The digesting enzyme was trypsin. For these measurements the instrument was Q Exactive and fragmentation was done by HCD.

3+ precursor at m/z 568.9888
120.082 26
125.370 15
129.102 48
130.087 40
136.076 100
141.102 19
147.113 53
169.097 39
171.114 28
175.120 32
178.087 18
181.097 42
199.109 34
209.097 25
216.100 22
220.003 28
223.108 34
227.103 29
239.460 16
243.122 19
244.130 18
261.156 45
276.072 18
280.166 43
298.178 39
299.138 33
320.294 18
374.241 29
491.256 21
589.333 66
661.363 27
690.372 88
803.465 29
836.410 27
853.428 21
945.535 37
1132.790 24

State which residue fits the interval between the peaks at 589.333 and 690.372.
Here the gap is 101.039, a match for threonine (T) with its residue mass of 101.048.

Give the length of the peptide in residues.
The peptide has 16 residues.

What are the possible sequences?
YSPTVIVAAITSQINK
Posterior probability: 0.99

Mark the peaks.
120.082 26 ?
125.370 15 ?
129.102 48 y(1)-H2O
130.087 40 y(1)-NH3
136.076 100 immonium Y
141.102 19 ?
147.113 53 y(1)
169.097 39 ?
171.114 28 VA internal
175.120 32 ?
178.087 18 ?
181.097 42 PT-H2O internal
199.109 34 PT internal
209.097 25 ?
216.100 22 SQ internal
220.003 28 ?
223.108 34 a(2)
227.103 29 ?
239.460 16 ?
243.122 19 ?
244.130 18 y(2)-NH3
261.156 45 y(2)
276.072 18 ?
280.166 43 PTV-H2O internal
298.178 39 PTV internal
299.138 33 ?
320.294 18 ?
374.241 29 y(3)
491.256 21 ?
589.333 66 y(5)
661.363 27 b(6)
690.372 88 y(6)
803.465 29 y(7)
836.410 27 ?
853.428 21 ?
945.535 37 y(9)
1132.790 24 ?

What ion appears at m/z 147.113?
m/z 147.113: y(1), the last residue (K), charge 1+.